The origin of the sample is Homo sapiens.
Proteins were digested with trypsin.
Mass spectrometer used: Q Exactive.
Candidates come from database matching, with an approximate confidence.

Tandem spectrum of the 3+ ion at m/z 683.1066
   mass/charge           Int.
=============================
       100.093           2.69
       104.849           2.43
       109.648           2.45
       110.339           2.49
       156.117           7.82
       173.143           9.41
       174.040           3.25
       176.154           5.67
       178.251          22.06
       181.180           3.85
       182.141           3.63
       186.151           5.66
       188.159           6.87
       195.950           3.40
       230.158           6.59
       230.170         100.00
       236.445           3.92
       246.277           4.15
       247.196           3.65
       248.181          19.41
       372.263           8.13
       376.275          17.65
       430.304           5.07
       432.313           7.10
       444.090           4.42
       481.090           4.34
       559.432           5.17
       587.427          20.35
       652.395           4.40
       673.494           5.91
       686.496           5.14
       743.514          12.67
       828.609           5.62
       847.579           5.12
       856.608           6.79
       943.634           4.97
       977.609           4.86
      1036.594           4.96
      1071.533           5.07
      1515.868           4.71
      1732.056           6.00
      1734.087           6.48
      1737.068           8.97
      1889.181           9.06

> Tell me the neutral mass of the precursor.
M = (m/z − 1.00728) × 3 = 2046.298 Da.

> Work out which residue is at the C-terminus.
K (lysine).

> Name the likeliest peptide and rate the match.
[TMT6plex]-K[TMT6plex]VGISQENK[TMT6plex]K[TMT6plex]
Match probability: 0.99
Also possible: none close

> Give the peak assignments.
- 376.275: y(1)
- 847.579: y(3)
- 587.427: b(1)
- 686.496: b(2)
- 743.514: b(3)
- 372.263: b(3)++
- 856.608: b(4)
- 943.634: b(5)
- 559.432: a(1)
- 828.609: a(4)
- 230.170: tag ion

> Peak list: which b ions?
b1, b2, b3, b4 and b5.

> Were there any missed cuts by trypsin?
The sequence shows 2: after K1 and K9.